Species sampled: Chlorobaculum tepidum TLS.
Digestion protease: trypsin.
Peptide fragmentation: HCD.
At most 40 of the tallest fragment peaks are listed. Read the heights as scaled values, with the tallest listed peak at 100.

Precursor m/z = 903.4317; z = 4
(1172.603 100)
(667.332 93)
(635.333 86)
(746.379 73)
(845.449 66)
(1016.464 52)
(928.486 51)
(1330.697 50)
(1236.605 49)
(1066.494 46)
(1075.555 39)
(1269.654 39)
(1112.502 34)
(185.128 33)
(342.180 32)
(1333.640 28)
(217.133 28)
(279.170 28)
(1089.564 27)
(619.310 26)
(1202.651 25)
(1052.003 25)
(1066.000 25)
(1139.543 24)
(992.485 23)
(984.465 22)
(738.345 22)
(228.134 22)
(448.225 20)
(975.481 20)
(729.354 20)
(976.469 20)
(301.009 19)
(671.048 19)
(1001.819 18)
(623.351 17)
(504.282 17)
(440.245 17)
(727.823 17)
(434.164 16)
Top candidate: ALINFM[+15.9949]LDTHSANHGYTEVFPPFM[+15.9949]VNQESLR
How sure: 90%
Modifications: oxidation on M6 and oxidation on M24
Theoretical neutral mass: 3609.7021 Da
Error: -1.2 ppm
Explained intensity: 63%
Protein match: Serine--tRNA ligase (serS, Q8KES6)
Position in protein: 180-210
Observed mass: 3609.698 Da
Assigned peaks:
(1172.603 100) [y10-CH4SO]
(667.332 93) [y11^2+]
(635.333 86) [y11-CH4SO^2+]
(746.379 73) [y6]
(845.449 66) [y7]
(1016.464 52) [b18^2+]
(928.486 51) [y8-CH4SO]
(1330.697 50) [unassigned]
(1236.605 49) [y10]
(1066.494 46) [b19^2+ isotope]
(1075.555 39) [y9-CH4SO]
(1269.654 39) [y11-CH4SO]
(1112.502 34) [unassigned]
(185.128 33) [b2]
(342.180 32) [int FPP]
(1333.640 28) [unassigned]
(217.133 28) [unassigned]
(279.170 28) [unassigned]
(1089.564 27) [unassigned]
(619.310 26) [unassigned]
(1202.651 25) [unassigned]
(1052.003 25) [unassigned]
(1066.000 25) [b19^2+]
(1139.543 24) [y9]
(992.485 23) [y8]
(984.465 22) [unassigned]
(738.345 22) [unassigned]
(228.134 22) [unassigned]
(448.225 20) [unassigned]
(975.481 20) [unassigned]
(729.354 20) [y6-NH3]
(976.469 20) [unassigned]
(301.009 19) [unassigned]
(671.048 19) [unassigned]
(1001.819 18) [unassigned]
(623.351 17) [unassigned]
(504.282 17) [y4]
(440.245 17) [unassigned]
(727.823 17) [unassigned]
(434.164 16) [unassigned]